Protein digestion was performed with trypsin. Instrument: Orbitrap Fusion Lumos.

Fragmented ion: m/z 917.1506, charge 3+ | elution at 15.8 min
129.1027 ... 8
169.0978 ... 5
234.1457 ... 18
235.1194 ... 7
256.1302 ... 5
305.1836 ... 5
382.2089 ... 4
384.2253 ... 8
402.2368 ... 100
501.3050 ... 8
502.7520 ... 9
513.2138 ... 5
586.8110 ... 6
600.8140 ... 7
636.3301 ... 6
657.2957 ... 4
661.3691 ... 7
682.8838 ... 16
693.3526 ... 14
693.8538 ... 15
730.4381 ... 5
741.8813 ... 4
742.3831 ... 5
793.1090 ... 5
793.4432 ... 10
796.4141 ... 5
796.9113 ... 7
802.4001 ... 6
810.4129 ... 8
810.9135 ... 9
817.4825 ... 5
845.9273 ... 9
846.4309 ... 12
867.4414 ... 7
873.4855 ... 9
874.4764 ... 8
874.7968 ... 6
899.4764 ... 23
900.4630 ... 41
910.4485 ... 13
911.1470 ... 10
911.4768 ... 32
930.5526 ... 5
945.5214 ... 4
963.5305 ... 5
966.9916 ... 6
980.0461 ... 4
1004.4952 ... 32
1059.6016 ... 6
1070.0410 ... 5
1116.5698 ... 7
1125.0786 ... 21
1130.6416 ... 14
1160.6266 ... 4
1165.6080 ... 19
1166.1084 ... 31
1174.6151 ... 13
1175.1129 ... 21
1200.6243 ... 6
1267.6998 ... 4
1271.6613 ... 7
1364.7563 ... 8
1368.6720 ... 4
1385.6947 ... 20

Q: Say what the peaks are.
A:
234.1457	y2
305.1836	y3
402.2368	y4
501.3050	y5
817.4825	y8
1059.6016	y10
1130.6416	y11
1267.6998	y12
1364.7563	y13
682.8838	y13²⁺
873.4855	y17²⁺
793.1090	y22³⁺
657.2957	b5
867.4414	b7
1004.4952	b8
502.7520	b8²⁺
1200.6243	b10
600.8140	b10²⁺
1271.6613	b11
636.3301	b11²⁺
1385.6947	b12
693.3526	b12²⁺
741.8813	b13²⁺
810.4129	b14²⁺
845.9273	b15²⁺
910.4485	b16²⁺
966.9916	b17²⁺
1125.0786	b20²⁺
1174.6151	b21²⁺
129.1027	y1-H2O
384.2253	y4-H2O
1368.6720	b12-NH3
1116.5698	b20-NH3²⁺
1165.6080	b21-H2O²⁺
1166.1084	b21-NH3²⁺
911.1470	prec-H2O³⁺
911.4768	prec-NH3³⁺
169.0978	PA internal
235.1194	HP internal
256.1302	PAS internal
382.2089	PVAN internal
693.8538	b12²⁺+i
742.3831	b13²⁺+i
793.4432	y22³⁺+i
810.9135	b14²⁺+i
846.4309	b15²⁺+i
1175.1129	b21²⁺+i

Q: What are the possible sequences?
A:
1. EQDQRPLHPVANPHAEISTKVPASK - 99%